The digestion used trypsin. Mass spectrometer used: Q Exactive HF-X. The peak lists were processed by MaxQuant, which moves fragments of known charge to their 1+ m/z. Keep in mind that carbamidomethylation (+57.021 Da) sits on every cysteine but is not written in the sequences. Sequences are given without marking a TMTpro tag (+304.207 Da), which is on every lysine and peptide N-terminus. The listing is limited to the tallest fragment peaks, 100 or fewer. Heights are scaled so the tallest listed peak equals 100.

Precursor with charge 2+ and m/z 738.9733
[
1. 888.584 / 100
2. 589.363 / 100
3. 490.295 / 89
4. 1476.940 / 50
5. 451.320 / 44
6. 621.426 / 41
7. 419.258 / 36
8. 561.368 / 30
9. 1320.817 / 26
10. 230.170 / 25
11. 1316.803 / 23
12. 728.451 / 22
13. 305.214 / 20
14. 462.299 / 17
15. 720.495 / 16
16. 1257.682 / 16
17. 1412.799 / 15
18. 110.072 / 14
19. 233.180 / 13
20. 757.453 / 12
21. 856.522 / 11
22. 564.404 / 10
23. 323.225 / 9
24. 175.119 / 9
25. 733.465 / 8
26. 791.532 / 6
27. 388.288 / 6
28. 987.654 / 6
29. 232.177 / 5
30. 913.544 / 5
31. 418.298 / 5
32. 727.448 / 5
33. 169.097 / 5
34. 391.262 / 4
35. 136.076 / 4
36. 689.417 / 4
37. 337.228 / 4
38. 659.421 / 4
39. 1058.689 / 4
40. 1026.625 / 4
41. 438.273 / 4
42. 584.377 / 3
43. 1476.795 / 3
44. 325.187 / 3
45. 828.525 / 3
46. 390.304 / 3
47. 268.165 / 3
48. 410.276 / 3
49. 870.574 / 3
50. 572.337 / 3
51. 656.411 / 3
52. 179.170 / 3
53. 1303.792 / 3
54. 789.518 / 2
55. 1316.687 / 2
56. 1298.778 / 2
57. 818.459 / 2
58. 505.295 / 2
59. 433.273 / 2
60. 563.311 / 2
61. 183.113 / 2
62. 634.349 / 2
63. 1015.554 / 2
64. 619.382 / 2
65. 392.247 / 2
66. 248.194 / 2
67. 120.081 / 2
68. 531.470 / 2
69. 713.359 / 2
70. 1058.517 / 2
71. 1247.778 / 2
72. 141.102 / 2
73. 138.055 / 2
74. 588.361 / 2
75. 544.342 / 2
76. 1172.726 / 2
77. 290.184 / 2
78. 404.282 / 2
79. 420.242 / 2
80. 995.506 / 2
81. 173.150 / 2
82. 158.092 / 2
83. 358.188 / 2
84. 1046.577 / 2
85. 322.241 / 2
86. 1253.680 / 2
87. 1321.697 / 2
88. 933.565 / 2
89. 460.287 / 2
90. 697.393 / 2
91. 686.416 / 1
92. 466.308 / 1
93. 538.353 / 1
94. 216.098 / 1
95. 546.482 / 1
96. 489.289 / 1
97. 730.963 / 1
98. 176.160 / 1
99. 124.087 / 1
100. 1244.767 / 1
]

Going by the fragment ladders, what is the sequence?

The precursor, m/z 738.9733 with charge state 2+, has neutral mass 1475.932 Da.

y ions read from the C-terminal end; the starting point is water plus a proton (19.018):
y1 451.320: +432.302 = K(+304.21)
y2 564.404: +113.084 = L/I
y3 621.426: +57.022 = G
y4 720.495: +99.069 = V
y5 791.532: +71.037 = A
y6 888.584: +97.052 = P
y7 987.654: +99.070 = V
y8 1058.689: +71.035 = A
From the last y ion to the intact peptide (MH+): 418.25 = N with the terminal +304.21

We read the b series from the N-terminus, starting from a proton (1.007):
b1 419.258: +418.251 = N with the terminal +304.21
b2 490.295: +71.037 = A
b3 589.363: +99.068 = V
b4 686.416: +97.053 = P
b5 757.453: +71.037 = A
b6 856.522: +99.069 = V
b7 913.544: +57.022 = G
b8 1026.625: +113.081 = L/I
From the last b ion to the whole peptide (MH+, less water): 432.30 = K(+304.21)

Peptide: NAVPAVGLK | calculated mass: 1475.932 Da. The steps do not tell L from I, so the letters chosen there are not shown by the ladders.

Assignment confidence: near certain
Fragment ions: 451.320: y1; 564.404: y2; 621.426: y3; 720.495: y4; 791.532: y5; 888.584: y6; 987.654: y7; 1058.689: y8; 419.258: b1; 490.295: b2; 589.363: b3; 686.416: b4; 757.453: b5; 856.522: b6; 913.544: b7; 1026.625: b8; 572.337: b3-NH3; 391.262: a1; 462.299: a2; 561.368: a3; 828.525: a6; 1476.940: p; 141.102: int(PA-CO); 169.097: int(PA); 268.165: int(AVP); 325.187: int(PAVG); 438.273: int(PAVGL); 305.214: cleaved tag